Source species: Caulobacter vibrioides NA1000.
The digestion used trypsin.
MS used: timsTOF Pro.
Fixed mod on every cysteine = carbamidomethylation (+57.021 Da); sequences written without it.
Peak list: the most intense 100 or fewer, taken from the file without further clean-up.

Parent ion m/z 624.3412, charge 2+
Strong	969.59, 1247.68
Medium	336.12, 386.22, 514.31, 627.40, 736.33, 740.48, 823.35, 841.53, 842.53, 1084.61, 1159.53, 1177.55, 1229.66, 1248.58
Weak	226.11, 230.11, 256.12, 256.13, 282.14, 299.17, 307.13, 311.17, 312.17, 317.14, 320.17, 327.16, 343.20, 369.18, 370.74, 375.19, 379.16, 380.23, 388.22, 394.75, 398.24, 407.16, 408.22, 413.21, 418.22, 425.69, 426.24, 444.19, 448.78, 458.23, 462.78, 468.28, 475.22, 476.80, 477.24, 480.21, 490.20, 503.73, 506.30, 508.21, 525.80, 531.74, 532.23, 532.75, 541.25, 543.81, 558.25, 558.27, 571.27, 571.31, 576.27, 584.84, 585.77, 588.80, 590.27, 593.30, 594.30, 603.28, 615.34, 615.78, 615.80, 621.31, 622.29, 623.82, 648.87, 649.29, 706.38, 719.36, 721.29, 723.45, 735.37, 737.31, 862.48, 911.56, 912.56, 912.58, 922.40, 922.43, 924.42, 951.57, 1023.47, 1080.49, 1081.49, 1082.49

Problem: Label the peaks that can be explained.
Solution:
ion	m/z
y3+	386.22
y4+	514.31
y5+	627.40
y6+	740.48
y6++	370.74
y7+	841.53
y8+	912.58
y9+	969.59
y10+	1084.61
b3+	336.12
b4+	407.16
b5+	508.21
b8+	862.48
y3-NH3+	369.18
y6-NH3+	723.45
y9-H2O+	951.57
b5-H2O+	490.20
b6-H2O+	603.28
a4+	379.16
a5+	480.21
precursor-H2O++	615.34
precursor+	1247.68
int(GATL)	343.20
y7+ M+1	842.53

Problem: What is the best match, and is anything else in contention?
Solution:
* YDGATLIKPNR, almost certain, 99%
Apparently also in the isolation window: APGTVSSACGWR (2+, m/z 624.79): b4+ 327.16, y3+ 418.22, b5+ 426.24, y5+ 649.29, y6+ 736.33, y7+ 823.35, y8+ 922.43, y9+ 1023.47, y10+ 1080.49, y11+ 1177.55